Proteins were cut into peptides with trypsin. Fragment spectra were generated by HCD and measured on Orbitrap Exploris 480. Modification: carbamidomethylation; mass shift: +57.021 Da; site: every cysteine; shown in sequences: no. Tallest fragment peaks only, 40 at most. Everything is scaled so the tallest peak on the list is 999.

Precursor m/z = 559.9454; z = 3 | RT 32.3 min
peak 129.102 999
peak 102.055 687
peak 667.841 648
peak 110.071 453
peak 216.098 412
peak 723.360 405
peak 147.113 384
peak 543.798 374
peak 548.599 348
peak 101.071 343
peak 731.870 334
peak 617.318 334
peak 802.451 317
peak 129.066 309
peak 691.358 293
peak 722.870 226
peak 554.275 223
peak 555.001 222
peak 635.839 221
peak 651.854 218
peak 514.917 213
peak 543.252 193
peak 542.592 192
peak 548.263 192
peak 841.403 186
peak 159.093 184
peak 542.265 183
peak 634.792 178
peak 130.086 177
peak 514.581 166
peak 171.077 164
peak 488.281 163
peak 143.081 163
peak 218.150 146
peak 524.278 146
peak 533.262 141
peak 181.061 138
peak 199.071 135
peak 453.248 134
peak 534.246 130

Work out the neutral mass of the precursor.
That works out to 1676.814 Da: (m/z − 1.00728) × 3.

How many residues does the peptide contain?
Residues: 16.

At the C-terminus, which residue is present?
Lysine, i.e. K.

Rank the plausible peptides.
1) TNQTM[+15.9949]GNIGEKAQAAK 99%

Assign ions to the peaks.
y1 147.113
y2 218.150
y5 488.281
y8 802.451
y11²⁺ 543.798
y12²⁺ 617.318
y13²⁺ 667.841
y14²⁺ 731.870
b2 216.098
y1-H2O 129.102
y1-NH3 130.086
y13-CH4SO²⁺ 635.839
y14-H2O²⁺ 722.870
y14-NH3²⁺ 723.360
b2-NH3 199.071
parent-NH3³⁺ 554.275
immonium Q 101.071
immonium E 102.055

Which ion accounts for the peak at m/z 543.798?
The peak at m/z 543.798 comes from y11²⁺, that is, the last 11 residues (GNIGEKAQAAK), charge 2+.

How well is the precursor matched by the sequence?
From the calculated m/z, 559.9457, an error of -0.5 ppm follows.

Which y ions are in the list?
y1, y2, y5, y8, y11, y12, y13 and y14.